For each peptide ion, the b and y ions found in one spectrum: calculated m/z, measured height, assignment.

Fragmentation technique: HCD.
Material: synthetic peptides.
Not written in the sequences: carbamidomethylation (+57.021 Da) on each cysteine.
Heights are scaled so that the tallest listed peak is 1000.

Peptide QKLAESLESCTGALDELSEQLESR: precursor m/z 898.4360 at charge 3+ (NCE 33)
175.119; 237 (y1) | 262.151; 180 (y2) | 391.194; 149 (y3) | 504.278; 209 (y4) | 632.336; 234 (y5) | 761.379; 260 (y6) | 848.411; 1000 (y7) | 899.483; 75 (b8)
961.495; 389 (y8) | 1090.537; 317 (y9) | 1205.564; 726 (y10) | 1318.649; 255 (y11) | 1375.652; 85 (b13)

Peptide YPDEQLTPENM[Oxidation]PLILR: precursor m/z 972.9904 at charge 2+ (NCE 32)
175.119; 189 (y1) | 261.123; 107 (b2) | 288.203; 170 (y2) | 376.150; 195 (b3) | 401.287; 70 (y3) | 505.193; 299 (b4) | 549.802; 37 (y9^2) | 600.326; 33 (y10^2)
611.424; 251 (y5) | 633.251; 292 (b5) | 746.336; 137 (b6) | 758.459; 36 (y6) | 847.383; 130 (b7) | 872.502; 75 (y7) | 891.459; 47 (y15^2) | 1098.598; 1000 (y9)
1199.645; 434 (y10) | 1312.729; 205 (y11) | 1440.788; 81 (y12) | 1569.830; 35 (y13) | 1684.857; 33 (y14)

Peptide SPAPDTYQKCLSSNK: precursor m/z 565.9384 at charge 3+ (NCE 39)
147.113; 525 (y1) | 185.092; 1000 (b2) | 256.129; 288 (b3) | 261.156; 242 (y2) | 348.188; 162 (y3) | 435.220; 240 (y4) | 548.304; 154 (y5) | 569.257; 69 (b6)
614.803; 81 (y10^2) | 672.317; 116 (y11^2) | 708.334; 320 (y6) | 720.843; 294 (y12^2) | 756.362; 184 (y13^2) | 836.429; 194 (y7) | 964.488; 153 (y8) | 1127.551; 100 (y9)

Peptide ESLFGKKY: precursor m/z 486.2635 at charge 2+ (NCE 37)
182.081; 315 (y1) | 217.082; 337 (b2) | 310.176; 1000 (y2) | 321.684; 234 (y5^2) | 330.166; 61 (b3) | 378.226; 87 (y6^2) | 395.727; 40 (b7^2) | 421.742; 50 (y7^2)
438.271; 173 (y3) | 495.293; 631 (y4) | 642.361; 802 (y5) | 755.445; 167 (y6) | 790.446; 117 (b7) | 842.477; 99 (y7)

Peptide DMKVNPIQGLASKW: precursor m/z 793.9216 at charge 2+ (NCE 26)
205.097; 107 (y1) | 247.075; 55 (b2) | 333.192; 318 (y2) | 375.170; 337 (b3) | 420.224; 328 (y3) | 463.742; 17 (b8^2) | 474.238; 946 (b4) | 491.261; 325 (y4)
492.253; 82 (b9^2) | 548.795; 45 (b10^2) | 584.313; 44 (b11^2) | 588.281; 783 (b5) | 604.345; 50 (y5) | 627.829; 35 (b12^2) | 661.367; 413 (y6) | 670.888; 619 (y12^2)
685.334; 52 (b6) | 691.877; 160 (b13^2) | 736.408; 1000 (y13^2) | 789.425; 235 (y7) | 798.418; 223 (b7) | 902.509; 52 (y8) | 926.476; 210 (b8) | 983.498; 59 (b9)
999.562; 864 (y9) | 1096.582; 216 (b10) | 1113.605; 777 (y10) | 1167.619; 236 (b11) | 1212.674; 373 (y11) | 1254.651; 153 (b12) | 1340.769; 26 (y12) | 1382.746; 19 (b13)

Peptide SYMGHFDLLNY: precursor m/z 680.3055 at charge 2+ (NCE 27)
182.081; 359 (y1) | 251.103; 152 (b2) | 296.124; 600 (y2) | 409.208; 51 (y3) | 419.663; 17 (b7^2) | 476.205; 42 (b8^2) | 532.747; 61 (b9^2) | 576.224; 61 (b5)
589.769; 70 (b10^2) | 723.292; 74 (b6) | 838.319; 187 (b7) | 951.403; 864 (b8) | 978.468; 34 (y8) | 1064.487; 1000 (b9) | 1109.508; 69 (y9) | 1178.530; 296 (b10)